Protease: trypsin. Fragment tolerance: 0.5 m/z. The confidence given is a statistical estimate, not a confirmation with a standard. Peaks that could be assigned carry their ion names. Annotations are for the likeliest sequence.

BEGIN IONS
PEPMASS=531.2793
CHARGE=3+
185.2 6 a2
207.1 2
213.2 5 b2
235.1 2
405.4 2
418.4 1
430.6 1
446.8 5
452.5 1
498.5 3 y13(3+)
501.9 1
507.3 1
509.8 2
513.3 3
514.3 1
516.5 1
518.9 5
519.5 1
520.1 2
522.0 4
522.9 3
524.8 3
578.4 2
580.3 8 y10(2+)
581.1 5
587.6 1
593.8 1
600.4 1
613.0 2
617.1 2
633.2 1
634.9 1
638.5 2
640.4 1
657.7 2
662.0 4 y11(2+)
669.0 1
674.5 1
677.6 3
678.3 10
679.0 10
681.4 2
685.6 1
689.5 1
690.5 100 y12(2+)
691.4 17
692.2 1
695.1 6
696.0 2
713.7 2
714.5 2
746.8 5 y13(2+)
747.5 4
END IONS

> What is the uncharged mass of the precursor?
1590.816 Da, the result of (m/z minus 1.00728) times 3.

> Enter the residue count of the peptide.
A total of 14 residues.

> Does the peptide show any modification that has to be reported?
The answer is no.

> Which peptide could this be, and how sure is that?
#1 VLGYSPDNIAHHIR - 98%